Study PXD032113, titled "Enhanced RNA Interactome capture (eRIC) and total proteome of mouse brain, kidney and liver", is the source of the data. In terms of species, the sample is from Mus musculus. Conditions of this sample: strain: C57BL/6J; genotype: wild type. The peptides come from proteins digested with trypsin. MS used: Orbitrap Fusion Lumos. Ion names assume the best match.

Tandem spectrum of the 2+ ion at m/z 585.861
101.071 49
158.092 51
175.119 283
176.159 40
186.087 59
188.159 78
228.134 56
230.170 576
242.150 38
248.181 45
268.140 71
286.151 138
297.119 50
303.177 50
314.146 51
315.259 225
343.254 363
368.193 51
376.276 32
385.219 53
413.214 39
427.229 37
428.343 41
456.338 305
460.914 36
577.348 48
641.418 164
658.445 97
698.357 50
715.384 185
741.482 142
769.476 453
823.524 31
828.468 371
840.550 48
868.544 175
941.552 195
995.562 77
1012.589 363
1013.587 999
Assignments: imm Q = 101.071, y1-NH3 = 158.092, y1 = 175.119, int QG = 186.087, int QV = 228.134, whole tag = 230.170, int IQ = 242.150, y2-NH3 = 286.151, y2 = 303.177, int QGQ = 314.146, a1 = 315.259, b1 = 343.254, y3-NH3 = 385.219, int QGQV = 413.214, int IQGQ = 427.229, a2 = 428.343, b2 = 456.338, parent-NH3^2 = 577.348, b4 = 641.418, y6-NH3 = 698.357, y6 = 715.384, a5 = 741.482, b5 = 769.476, y7 = 828.468, a6 = 840.550, b6 = 868.544
Best match: [TMT6plex]-LIQGQVQR
Reliability: confident
Modifications: a TMT 6/10/11-plex tag on the N-terminus; Calculated mass: 1169.7083 Da; Share of listed intensity explained: 65%; Residues whose order the peaks leave open: Q3-G4